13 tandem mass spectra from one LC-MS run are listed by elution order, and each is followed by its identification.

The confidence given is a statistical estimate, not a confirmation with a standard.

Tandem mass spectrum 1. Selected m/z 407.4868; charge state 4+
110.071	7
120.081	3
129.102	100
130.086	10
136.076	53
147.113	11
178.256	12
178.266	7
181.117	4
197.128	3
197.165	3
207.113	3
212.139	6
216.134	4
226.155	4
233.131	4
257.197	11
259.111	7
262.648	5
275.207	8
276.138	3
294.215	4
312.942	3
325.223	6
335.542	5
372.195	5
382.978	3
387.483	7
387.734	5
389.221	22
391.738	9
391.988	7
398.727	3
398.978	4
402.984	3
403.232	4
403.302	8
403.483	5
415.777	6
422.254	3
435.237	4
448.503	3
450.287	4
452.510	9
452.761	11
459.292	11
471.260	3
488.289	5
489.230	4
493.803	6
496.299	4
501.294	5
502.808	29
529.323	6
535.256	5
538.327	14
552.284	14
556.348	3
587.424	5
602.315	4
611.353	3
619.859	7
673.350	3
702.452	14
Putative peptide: KM[Oxidation]IYASSKDAIKKK (99%)
Mods: oxidation on M2 | Precursor error: +0.4 ppm | Precursor neutral mass: 1625.918 Da | Stretches of unproven order: K1-M2, A10-I11
Matched peaks:
  147.113 y1 +K
  275.207 y2 +K
  403.302 y3 +K
  587.424 y5 +AI
  294.215 y5(2+)
  702.452 y6 +D
  415.777 y7(2+) +K
  459.292 y8(2+) +S
  502.808 y9(2+) +S
  335.542 y9(3+)
  538.327 y10(2+) +A
  619.859 y11(2+) +Y
  276.138 b2 +KM[Oxidation]
  389.221 b3 +I
  552.284 b4 +Y
  129.102 y1-H2O
  130.086 y1-NH3
  257.197 y2-H2O
  450.287 y8-H2O(2+)
  493.803 y9-H2O(2+)
  529.323 y10-H2O(2+)
  212.139 b2-CH4SO
  259.111 b2-NH3
  325.223 b3-CH4SO
  372.195 b3-NH3
  488.289 b4-CH4SO
  535.256 b4-NH3
  402.984 p-H2O(4+)
  403.232 p-NH3(4+)
  216.134 int(SK)
  136.076 imm. Y
  403.483 p-NH3(4+) iso1

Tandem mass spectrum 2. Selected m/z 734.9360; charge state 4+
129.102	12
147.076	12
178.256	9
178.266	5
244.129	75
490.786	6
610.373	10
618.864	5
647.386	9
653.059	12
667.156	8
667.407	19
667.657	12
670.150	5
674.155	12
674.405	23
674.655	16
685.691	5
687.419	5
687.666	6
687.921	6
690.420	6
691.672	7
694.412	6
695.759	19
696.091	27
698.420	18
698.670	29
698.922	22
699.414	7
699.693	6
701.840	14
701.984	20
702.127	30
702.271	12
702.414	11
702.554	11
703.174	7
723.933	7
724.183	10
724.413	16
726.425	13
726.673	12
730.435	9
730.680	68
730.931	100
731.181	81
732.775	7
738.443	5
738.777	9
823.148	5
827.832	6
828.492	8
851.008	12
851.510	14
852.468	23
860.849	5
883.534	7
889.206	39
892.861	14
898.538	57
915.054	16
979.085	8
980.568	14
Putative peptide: SSHKTFRIKRFLAKKQKQNRPIPQ (90%)
Mods: none | Precursor error: +1.8 ppm | Precursor neutral mass: 2935.715 Da | Stretches of unproven order: S1-K14
Matched peaks:
  147.076 y1 +Q
  244.129 y2 +P
  610.373 y5 +RPI
  724.413 y6 +N
  852.468 y7 +Q
  980.568 y8 +K
  490.786 y8(2+)
  618.864 y10(2+) +KQ
  851.008 b14(2+)
  915.054 b15(2+) +K
  979.085 b16(2+) +Q
  653.059 b16(3+)
  695.759 b17(3+) +K
  738.443 b18(3+) +Q
  828.492 b20(3+) +NR
  860.849 b21(3+) +P
  898.538 b22(3+) +I
  730.435 p-H2O(4+)
  730.680 p-NH3(4+)
  696.091 b17(3+) iso1
  730.931 p-NH3(4+) iso1
  731.181 p-NH3(4+) iso2
  738.777 b18(3+) iso1
  851.510 b14(2+) iso1

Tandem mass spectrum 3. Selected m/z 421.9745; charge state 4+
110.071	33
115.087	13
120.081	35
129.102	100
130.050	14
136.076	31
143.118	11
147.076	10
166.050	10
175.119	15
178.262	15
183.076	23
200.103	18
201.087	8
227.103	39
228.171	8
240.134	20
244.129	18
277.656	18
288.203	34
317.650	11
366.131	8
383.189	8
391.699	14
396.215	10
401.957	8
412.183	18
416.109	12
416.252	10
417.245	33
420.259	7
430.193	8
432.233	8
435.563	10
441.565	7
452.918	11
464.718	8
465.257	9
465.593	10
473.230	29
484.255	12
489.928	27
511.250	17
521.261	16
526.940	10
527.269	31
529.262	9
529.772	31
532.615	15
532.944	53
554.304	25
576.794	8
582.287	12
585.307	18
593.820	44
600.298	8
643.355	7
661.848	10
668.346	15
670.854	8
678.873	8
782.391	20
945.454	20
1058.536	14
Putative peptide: AQEAVKLYNNHEIR (99%)
Mods: none | Precursor error: -0.2 ppm | Precursor neutral mass: 1683.869 Da | Stretches of unproven order: A1-Q2
Matched peaks:
  175.119 y1 +R
  288.203 y2 +I
  417.245 y3 +E
  554.304 y4 +H
  277.656 y4(2+)
  668.346 y5 +N
  782.391 y6 +N
  391.699 y6(2+)
  945.454 y7 +Y
  473.230 y7(2+)
  1058.536 y8 +L
  529.772 y8(2+)
  593.820 y9(2+) +K
  396.215 y9(3+)
  643.355 y10(2+) +V
  678.873 y11(2+) +A
  452.918 y11(3+)
  200.103 b2 +AQ
  383.189 y6-NH3(2+)
  464.718 y7-NH3(2+)
  521.261 y8-NH3(2+)
  585.307 y9-NH3(2+)
  183.076 b2-NH3
  201.087 int(EA)
  228.171 int(VK)
  110.071 imm. H
  136.076 imm. Y

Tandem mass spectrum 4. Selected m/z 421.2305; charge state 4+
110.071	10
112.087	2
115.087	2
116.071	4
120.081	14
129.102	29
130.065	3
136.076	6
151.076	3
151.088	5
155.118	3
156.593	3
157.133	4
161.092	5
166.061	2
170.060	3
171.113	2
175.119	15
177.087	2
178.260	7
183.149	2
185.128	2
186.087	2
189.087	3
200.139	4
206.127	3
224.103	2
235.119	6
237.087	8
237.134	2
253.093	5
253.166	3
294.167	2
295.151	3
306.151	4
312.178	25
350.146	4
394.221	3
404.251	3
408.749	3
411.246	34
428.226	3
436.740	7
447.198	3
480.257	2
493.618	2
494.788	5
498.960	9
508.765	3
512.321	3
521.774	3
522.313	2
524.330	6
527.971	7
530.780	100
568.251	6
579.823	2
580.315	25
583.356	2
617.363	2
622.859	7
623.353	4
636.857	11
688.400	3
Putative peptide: APHDFANIKANVKVAS (90%)
Mods: none | Precursor error: -1.1 ppm | Precursor neutral mass: 1680.893 Da | Stretches of unproven order: A1-H3, D4-F5, N7-I8, N11-V12, K13-V14, A15-S16
Matched peaks:
  177.087 y2 +AS
  404.251 y4 +KV
  617.363 y6 +NV
  688.400 y7 +A
  408.749 y8(2+) +K
  522.313 y10(2+) +NI
  306.151 b3 +APH
  568.251 b5 +DF
  622.859 y12-NH3(2+)
  151.088 b2-H2O
  110.071 imm. H
  120.081 imm. F

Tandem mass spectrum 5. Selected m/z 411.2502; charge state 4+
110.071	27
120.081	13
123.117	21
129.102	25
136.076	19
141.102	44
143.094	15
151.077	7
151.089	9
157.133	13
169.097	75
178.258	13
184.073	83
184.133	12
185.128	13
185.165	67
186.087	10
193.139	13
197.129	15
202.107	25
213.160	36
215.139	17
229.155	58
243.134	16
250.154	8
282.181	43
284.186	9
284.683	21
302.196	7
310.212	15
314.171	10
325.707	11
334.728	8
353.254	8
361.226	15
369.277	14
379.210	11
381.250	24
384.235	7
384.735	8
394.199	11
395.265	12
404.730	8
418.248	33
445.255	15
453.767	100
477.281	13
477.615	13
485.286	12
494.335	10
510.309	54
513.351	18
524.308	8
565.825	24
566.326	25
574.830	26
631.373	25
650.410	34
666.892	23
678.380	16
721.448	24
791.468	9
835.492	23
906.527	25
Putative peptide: IVPALEIANAHRKPL (99%)
Mods: none | Precursor error: -0.6 ppm | Precursor neutral mass: 1640.972 Da | Stretches of unproven order: I1-V2, R12-K13, P14-L15
Matched peaks:
  229.155 y2 +PL
  513.351 y4 +RK
  650.410 y5 +H
  325.707 y5(2+)
  721.448 y6 +A
  361.226 y6(2+)
  835.492 y7 +N
  418.248 y7(2+)
  906.527 y8 +A
  453.767 y8(2+)
  510.309 y9(2+) +I
  574.830 y10(2+) +E
  631.373 y11(2+) +L
  666.892 y12(2+) +A
  477.281 y13(3+) +P
  213.160 b2 +IV
  310.212 b3 +P
  381.250 b4 +A
  494.335 b5 +L
  445.255 y8-NH3(2+)
  565.825 y10-H2O(2+)
  185.165 a2
  353.254 a4
  141.102 int(PA-CO)
  157.133 int(AL-CO)
  169.097 int(PA)
  185.128 int(AL)
  186.087 int(AN)
  197.129 int(VP)
  215.139 int(LE-CO)
  243.134 int(LE)
  282.181 int(PAL)
  314.171 int(ALE)
  524.308 int(PALEI)
  110.071 imm. H
  477.615 y13(3+) iso1
  566.326 y10-H2O(2+) iso1

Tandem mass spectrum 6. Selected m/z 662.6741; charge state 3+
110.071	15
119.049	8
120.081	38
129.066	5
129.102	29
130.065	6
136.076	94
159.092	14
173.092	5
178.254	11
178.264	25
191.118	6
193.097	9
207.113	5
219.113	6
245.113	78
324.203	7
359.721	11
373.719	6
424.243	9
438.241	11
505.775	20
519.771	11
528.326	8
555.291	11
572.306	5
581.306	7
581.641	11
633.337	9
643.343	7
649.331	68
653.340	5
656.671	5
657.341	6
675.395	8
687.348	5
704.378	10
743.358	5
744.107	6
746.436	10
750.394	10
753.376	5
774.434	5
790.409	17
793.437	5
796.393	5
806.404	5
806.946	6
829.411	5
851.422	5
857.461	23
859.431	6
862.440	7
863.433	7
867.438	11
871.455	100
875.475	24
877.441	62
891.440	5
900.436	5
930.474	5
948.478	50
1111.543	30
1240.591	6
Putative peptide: SGRKVFAEYASFRLEPE (99%)
Mods: none | Precursor error: -0.1 ppm | Precursor neutral mass: 1985.000 Da | Stretches of unproven order: S1-V5, L14-E15, P16-E17
Matched peaks:
  245.113 y2 +PE
  643.343 y5 +RLE
  790.409 y6 +F
  877.441 y7 +S
  948.478 y8 +A
  1111.543 y9 +Y
  1240.591 y10 +E
  528.326 b5
  675.395 b6 +F
  746.436 b7 +A
  373.719 b7(2+)
  875.475 b8 +E
  438.241 b8(2+)
  519.771 b9(2+) +Y
  555.291 b10(2+) +A
  750.394 b13(2+) +SFR
  871.455 b15(2+) +LE
  859.431 y7-H2O
  930.474 y8-H2O
  857.461 b8-H2O
  656.671 p-H2O(3+)
  191.118 int(FA-CO)
  219.113 int(FA)
  120.081 imm. F
  136.076 imm. Y

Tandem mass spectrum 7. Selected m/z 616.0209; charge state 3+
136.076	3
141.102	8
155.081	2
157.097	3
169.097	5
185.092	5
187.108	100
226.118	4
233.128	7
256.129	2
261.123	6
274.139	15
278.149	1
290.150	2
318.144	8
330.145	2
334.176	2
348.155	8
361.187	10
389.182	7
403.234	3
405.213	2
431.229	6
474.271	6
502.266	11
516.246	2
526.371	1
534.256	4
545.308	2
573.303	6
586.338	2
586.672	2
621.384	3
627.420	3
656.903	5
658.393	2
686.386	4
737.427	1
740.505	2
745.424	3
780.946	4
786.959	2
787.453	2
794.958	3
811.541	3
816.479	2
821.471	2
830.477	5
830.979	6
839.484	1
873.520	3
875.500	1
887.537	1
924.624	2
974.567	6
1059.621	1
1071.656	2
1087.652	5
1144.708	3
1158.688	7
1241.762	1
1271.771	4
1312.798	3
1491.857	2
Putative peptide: APGYLAITKKVAVPYSPA (95%)
Mods: none | Precursor error: +0.5 ppm | Precursor neutral mass: 1845.041 Da | Stretches of unproven order: A1-P2, K9-V13, P14-Y15, P17-A18
Matched peaks:
  187.108 y2 +PA
  274.139 y3 +S
  534.256 y5 +PY
  1059.621 y10
  839.484 y16(2+)
  169.097 b2 +AP
  226.118 b3 +G
  389.182 b4 +Y
  502.266 b5 +L
  573.303 b6 +A
  686.386 b7 +I
  1312.798 b13
  656.903 b13(2+)
  786.959 b15(2+) +PY
  830.477 b16(2+) +S
  256.129 y3-H2O
  516.246 y5-H2O
  821.471 b16-H2O(2+)
  141.102 a2
  361.187 a4
  474.271 a5
  545.308 a6
  658.393 a7
  155.081 int(PG)
  157.097 int(SP-CO)
  185.092 int(SP)
  233.128 int(PY-CO)
  261.123 int(PY)
  318.144 int(PGY)
  330.145 int(PYS-H2O)
  334.176 int(GYL)
  348.155 int(PYS)
  405.213 int(GYLA)
  431.229 int(PGYL)
  136.076 imm. Y
  787.453 b15(2+) iso1
  830.979 b16(2+) iso1

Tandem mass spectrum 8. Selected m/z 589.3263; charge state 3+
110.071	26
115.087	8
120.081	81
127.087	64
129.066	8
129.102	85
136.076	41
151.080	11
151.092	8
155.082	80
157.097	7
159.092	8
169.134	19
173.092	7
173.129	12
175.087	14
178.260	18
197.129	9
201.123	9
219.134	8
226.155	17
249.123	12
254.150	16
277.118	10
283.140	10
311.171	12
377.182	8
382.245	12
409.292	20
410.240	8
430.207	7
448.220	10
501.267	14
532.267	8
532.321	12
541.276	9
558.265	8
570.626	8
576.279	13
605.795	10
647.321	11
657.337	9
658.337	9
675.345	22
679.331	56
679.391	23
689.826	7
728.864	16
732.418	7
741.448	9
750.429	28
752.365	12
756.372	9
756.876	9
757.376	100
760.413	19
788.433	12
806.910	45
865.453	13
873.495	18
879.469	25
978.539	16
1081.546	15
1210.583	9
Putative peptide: AGFTAQVIILNHPGQIS (99%)
Mods: none | Precursor error: +2.7 ppm | Precursor neutral mass: 1764.957 Da | Stretches of unproven order: A1-G2, F3-T4, N11-H12, P13-Q15, I16-S17
Matched peaks:
  219.134 y2 +IS
  501.267 y5 +PGQ
  752.365 y7 +NH
  865.453 y8 +L
  978.539 y9 +I
  129.066 b2 +AG
  377.182 b4 +FT
  448.220 b5 +A
  576.279 b6 +Q
  675.345 b7 +V
  788.433 b8 +I
  201.123 y2-H2O
  430.207 b5-H2O
  558.265 b6-H2O
  657.337 b7-H2O
  283.140 int(PGQ)
  110.071 imm. H
  120.081 imm. F

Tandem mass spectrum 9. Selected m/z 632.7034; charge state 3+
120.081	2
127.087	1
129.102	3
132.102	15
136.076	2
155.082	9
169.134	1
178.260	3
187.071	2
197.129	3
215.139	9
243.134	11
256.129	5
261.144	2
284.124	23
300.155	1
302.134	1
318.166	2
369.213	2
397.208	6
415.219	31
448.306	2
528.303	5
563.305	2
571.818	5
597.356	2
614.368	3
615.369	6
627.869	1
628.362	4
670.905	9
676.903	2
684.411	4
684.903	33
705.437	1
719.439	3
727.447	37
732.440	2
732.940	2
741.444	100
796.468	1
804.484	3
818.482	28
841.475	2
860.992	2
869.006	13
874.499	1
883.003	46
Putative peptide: TSREIQTAVRLLLPGEL (90%)
Mods: none | Precursor error: +2.3 ppm | Precursor neutral mass: 1895.088 Da | Stretches of unproven order: T1-R10
Matched peaks:
  132.102 y1 +L
  261.144 y2 +E
  318.166 y3 +G
  415.219 y4 +P
  528.303 y5 +L
  571.818 b10(2+)
  628.362 b11(2+) +L
  684.903 b12(2+) +L
  741.444 b13(2+) +L
  818.482 b15(2+) +PG
  883.003 b16(2+) +E
  243.134 y2-H2O
  300.155 y3-H2O
  397.208 y4-H2O
  563.305 b10-NH3(2+)
  732.440 b13-H2O(2+)
  127.087 int(PG-CO)
  155.082 int(PG)
  187.071 int(GE)
  284.124 int(PGE)
  732.940 b13-H2O(2+) iso1

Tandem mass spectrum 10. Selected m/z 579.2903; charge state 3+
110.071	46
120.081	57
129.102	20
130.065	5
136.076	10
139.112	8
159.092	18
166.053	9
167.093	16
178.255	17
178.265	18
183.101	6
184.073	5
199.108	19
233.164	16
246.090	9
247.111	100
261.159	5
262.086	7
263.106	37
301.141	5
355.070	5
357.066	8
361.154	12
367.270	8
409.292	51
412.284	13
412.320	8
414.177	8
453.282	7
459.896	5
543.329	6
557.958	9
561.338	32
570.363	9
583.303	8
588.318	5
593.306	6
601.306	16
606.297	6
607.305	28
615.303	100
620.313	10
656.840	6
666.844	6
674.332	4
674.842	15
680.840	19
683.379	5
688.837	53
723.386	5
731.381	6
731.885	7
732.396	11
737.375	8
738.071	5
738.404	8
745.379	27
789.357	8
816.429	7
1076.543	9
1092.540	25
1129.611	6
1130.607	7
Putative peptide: M[Oxidation]NVKVLDFEHFLPM (99%)
Mods: oxidation on M1 | Precursor error: +1.0 ppm | Precursor neutral mass: 1734.849 Da | Stretches of unproven order: M1-N2, K4-V5, L6-D7, F8-E9, P13-M14
Matched peaks:
  247.111 y2 +PM
  262.086 b2 +M[Oxidation]N
  361.154 b3 +V
  588.318 b5 +KV
  816.429 b7 +LD
  1092.540 b9 +FE
  615.303 b10(2+) +H
  688.837 b11(2+) +F
  745.379 b12(2+) +L
  606.297 b10-H2O(2+)
  557.958 p-CH4SO(3+)
  233.164 int(FL-CO)
  261.159 int(FL)
  414.177 int(FEH)
  110.071 imm. H
  120.081 imm. F

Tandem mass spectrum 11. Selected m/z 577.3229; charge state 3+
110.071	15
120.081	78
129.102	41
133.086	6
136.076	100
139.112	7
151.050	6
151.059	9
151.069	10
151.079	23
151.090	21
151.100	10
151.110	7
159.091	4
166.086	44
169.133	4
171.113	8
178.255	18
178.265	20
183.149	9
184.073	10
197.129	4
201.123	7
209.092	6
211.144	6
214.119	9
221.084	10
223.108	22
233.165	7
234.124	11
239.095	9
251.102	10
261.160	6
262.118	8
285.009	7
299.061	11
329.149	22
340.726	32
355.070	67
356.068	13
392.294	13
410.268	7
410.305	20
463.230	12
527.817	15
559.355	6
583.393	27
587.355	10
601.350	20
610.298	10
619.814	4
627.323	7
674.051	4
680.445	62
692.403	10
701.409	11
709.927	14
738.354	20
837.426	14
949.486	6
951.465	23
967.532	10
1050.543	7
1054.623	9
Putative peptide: IKKAGTELVNFLSYF (90%)
Mods: none | Precursor error: +1.0 ppm | Precursor neutral mass: 1728.947 Da | Stretches of unproven order: I1-N10, L12-S13
Matched peaks:
  166.086 y1 +F
  329.149 y2 +Y
  1054.623 b10
  527.817 b10(2+)
  601.350 b11(2+) +F
  701.409 b13(2+) +LS
  692.403 b13-H2O(2+)
  120.081 imm. F
  136.076 imm. Y

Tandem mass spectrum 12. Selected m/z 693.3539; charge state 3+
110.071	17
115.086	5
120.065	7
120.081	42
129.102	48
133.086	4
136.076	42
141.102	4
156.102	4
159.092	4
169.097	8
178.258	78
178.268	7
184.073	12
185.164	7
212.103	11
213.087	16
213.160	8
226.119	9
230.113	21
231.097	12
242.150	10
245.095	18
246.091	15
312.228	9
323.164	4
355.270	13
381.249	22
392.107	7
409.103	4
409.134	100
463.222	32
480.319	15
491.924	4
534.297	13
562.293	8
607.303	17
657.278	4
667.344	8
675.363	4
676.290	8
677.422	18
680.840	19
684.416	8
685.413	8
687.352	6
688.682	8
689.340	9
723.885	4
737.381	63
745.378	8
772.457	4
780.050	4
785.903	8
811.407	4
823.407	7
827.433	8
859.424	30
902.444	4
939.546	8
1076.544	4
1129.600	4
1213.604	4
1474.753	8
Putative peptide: MNVKVLDFEHFLPM[Oxidation]LQT (99%)
Mods: oxidation on M14 | Precursor error: +1.1 ppm | Precursor neutral mass: 2077.040 Da | Stretches of unproven order: M1-N2, V3-E9, L15-Q16
Matched peaks:
  120.065 y1 +T
  246.091 b2 +MN
  1076.544 b9
  1213.604 b10 +H
  607.303 b10(2+)
  680.840 b11(2+) +F
  737.381 b12(2+) +L
  785.903 b13(2+) +P
  859.424 b14(2+) +M[Oxidation]
  230.113 y2-H2O
  231.097 y2-NH3
  687.352 p-H2O(3+)
  110.071 imm. H
  120.081 imm. F

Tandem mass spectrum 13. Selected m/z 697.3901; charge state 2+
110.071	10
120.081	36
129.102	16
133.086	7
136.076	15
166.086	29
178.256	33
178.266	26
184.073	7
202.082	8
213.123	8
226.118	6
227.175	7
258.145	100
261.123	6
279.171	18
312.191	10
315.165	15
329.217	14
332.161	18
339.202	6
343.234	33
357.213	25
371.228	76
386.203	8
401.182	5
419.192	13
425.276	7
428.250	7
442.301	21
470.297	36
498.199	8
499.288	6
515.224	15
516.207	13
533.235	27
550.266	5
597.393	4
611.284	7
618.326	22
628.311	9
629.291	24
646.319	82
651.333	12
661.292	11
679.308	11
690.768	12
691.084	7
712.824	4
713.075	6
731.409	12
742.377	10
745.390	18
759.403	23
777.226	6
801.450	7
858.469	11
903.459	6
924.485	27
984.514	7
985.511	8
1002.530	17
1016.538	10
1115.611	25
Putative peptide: SGLIVPYASNLIF (99%)
Mods: none | Precursor error: +0.2 ppm | Precursor neutral mass: 1392.766 Da | Stretches of unproven order: S1-L3, P6-A8, S9-N10
Matched peaks:
  166.086 y1 +F
  279.171 y2 +I
  924.485 y8
  258.145 b3 +SGL
  371.228 b4 +I
  470.297 b5 +V
  801.450 b8 +PYA
  1002.530 b10 +SN
  1115.611 b11 +L
  984.514 b10-H2O
  343.234 a4
  442.301 a5
  315.165 int(SNL)
  332.161 int(PYA)
  386.203 int(ASNL)
  419.192 int(PYAS)
  428.250 int(SNLI)
  533.235 int(PYASN)
  646.319 int(PYASNL)
  120.081 imm. F
  136.076 imm. Y
  985.511 b10-H2O iso1

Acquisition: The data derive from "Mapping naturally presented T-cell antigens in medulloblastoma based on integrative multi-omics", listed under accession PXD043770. Organism(s): Homo sapiens. Recorded for this sample: material: brain tumor tissue; clinical group: medulloblastoma; extract: HLA class II immunoprecipitation (Tü39 and L243). The peptides were measured without protease digestion. The fragmentation method was HCD, and the measurements were made on Orbitrap Fusion Lumos.